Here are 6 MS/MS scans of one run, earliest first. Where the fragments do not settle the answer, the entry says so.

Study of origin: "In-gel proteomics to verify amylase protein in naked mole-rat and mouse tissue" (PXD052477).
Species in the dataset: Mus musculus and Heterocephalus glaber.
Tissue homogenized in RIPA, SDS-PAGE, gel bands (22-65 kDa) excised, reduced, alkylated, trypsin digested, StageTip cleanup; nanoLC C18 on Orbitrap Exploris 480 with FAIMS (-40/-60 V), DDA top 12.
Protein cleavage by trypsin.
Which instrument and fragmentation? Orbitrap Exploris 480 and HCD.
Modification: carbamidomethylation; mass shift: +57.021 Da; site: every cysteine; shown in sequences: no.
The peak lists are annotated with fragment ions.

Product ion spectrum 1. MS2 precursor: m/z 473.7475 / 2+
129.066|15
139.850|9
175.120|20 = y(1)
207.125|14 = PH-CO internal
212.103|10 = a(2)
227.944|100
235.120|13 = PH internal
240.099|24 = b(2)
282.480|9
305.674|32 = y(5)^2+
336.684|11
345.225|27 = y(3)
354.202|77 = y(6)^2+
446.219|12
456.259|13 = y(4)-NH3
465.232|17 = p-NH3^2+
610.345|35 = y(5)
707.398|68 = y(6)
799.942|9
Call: [Gln->pyro-Glu]-QQPHQGLR, 80% / another sequence or form, 20%

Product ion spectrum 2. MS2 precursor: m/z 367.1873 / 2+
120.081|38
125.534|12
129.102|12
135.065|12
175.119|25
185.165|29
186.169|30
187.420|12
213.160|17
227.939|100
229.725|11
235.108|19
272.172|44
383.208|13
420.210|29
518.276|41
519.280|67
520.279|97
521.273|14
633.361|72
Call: unidentified

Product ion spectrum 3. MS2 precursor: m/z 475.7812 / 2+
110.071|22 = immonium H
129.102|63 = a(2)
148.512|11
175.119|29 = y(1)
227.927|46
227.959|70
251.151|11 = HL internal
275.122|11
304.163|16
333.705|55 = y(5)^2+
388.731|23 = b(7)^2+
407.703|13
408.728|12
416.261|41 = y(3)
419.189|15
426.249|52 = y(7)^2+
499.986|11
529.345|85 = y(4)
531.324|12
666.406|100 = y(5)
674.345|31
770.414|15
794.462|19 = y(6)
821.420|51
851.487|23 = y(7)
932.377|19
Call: VGQHLQLR, 95%
Mods: none; Error: +2.2 ppm; Share of listed intensity explained: 61%; Order not fixed by the main ion series: Q6-L7

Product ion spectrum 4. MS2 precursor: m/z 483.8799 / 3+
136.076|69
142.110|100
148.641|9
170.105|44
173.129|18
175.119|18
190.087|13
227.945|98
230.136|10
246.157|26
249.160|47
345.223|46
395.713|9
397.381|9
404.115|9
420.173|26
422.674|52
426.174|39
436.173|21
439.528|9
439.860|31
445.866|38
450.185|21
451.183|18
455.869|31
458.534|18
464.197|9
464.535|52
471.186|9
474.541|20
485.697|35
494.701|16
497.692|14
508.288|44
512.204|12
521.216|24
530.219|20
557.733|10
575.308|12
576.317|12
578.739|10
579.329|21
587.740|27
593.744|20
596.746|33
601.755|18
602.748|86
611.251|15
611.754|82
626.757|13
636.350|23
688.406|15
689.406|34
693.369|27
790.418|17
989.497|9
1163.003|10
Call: unidentified

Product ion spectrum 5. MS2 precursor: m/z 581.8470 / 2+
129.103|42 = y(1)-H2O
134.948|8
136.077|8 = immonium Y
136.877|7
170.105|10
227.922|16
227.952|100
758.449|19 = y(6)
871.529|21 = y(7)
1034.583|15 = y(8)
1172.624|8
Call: KYLLQEQLK, 90%
Mods: none; Error: +3.2 ppm; Share of listed intensity explained: 41%; Order not fixed by the main ion series: L4-K9

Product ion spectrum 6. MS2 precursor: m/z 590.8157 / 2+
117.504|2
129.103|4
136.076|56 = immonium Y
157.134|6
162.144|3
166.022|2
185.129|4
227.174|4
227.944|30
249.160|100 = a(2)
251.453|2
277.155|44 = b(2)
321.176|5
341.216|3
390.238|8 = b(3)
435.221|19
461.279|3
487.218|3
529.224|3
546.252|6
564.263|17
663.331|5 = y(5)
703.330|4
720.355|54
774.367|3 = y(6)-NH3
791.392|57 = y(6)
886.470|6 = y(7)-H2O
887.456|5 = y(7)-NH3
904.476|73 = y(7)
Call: LYLQRNSMR, 30% / another sequence or form, 70%